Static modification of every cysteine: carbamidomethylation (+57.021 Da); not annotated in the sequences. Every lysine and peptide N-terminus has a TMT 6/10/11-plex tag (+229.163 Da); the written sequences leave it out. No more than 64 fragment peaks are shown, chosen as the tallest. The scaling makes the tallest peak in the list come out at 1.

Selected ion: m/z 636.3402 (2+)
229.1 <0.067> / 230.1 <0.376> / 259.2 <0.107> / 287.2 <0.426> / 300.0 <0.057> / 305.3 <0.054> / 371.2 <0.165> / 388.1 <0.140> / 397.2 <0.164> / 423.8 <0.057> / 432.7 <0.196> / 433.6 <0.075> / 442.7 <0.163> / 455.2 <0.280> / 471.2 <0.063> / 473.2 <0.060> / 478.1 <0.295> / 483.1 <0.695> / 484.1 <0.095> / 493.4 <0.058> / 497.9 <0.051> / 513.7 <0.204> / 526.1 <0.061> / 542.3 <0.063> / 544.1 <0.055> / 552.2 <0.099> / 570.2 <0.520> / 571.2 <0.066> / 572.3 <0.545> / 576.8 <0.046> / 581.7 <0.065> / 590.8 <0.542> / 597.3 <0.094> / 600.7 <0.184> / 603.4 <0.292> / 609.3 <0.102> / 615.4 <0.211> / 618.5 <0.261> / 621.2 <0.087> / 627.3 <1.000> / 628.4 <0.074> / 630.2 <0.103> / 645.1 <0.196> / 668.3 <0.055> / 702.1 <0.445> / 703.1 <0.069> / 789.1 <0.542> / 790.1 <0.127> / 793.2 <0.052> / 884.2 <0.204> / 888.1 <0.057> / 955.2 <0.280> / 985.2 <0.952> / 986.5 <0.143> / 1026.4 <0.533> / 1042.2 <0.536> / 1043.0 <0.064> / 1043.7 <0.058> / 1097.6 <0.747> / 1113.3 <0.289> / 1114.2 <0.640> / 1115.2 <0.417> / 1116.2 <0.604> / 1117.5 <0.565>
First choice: GPVSGPCAAAR
Assignment confidence: 99%
Competing matches: none in contention
Mods: only the fixed ones | Molecular formula: C50[13C]4H91N16[15N]O16S | Calculated monoisotopic mass: 1270.6655 Da | Mass error: +0.3 ppm | Matched intensity: 45% | Backbone bonds with an ion: 9 of 10 | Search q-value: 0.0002 | Precursor neutral mass: 1270.666 Da | Order not fixed by the main ion series: P6-C7
Labelled peaks:
985.2: y10+
1097.6: b10+
483.1: b3+
789.1: y8+
1026.4: b9+
570.2: b4+
702.1: y7+
287.2: b1+
455.2: a3+
955.2: b8+
884.2: b7+
645.1: y6+
371.2: y4-NH3+
388.1: y4+
790.1: y8+ iso1
259.2: a1+
609.3: b5-H2O+
552.2: b4-H2O+
484.1: b3+ iso1
703.1: y7+ iso1
229.1: y2-NH3+
571.2: b4+ iso1
542.3: a4+
493.4: y10++
888.1: y9+
300.0: y3-NH3+

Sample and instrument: The sample comes from Mus musculus. Protein cleavage by trypsin. Precursors were fragmented using CID. Fragment tolerance: 0.5 m/z.